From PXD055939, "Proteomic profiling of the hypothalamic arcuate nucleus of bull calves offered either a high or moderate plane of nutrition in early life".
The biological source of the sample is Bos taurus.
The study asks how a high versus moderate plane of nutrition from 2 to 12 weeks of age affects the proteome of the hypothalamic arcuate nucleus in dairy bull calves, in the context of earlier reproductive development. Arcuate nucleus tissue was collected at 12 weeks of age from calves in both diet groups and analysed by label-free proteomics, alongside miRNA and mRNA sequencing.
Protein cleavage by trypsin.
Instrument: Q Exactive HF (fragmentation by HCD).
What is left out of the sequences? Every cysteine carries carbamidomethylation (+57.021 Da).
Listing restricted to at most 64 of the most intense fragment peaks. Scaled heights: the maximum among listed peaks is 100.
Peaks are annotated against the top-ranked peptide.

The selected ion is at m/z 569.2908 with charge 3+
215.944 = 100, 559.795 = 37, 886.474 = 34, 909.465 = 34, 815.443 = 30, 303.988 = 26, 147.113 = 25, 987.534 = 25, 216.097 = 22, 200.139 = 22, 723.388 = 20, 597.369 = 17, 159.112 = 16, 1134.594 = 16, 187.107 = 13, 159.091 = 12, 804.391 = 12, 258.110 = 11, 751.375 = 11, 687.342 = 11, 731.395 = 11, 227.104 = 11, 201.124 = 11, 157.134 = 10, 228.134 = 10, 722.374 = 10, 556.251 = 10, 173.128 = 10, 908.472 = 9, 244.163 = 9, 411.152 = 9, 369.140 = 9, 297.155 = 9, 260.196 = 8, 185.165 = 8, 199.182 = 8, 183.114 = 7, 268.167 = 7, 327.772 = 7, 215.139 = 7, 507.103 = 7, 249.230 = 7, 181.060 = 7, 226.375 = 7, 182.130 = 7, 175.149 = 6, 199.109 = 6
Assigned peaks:
147.113  y1+
159.112  a2+
187.107  b2+
260.196  y2+
297.155  b3-H2O+
597.369  y5+
687.342  y12-H2O++
751.375  y13-H2O++
815.443  y7+
886.474  y8+
987.534  y9+
1134.594  y10+
Interpretation: VSQEQFTASMSHLLK, probability 99%
Mods: none
Formula: C74H120N20O24S
Precursor error: +0.0 ppm
Matched intensity: 30%
Bond coverage: 8 of 14
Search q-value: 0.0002
Protein's organism: Bos taurus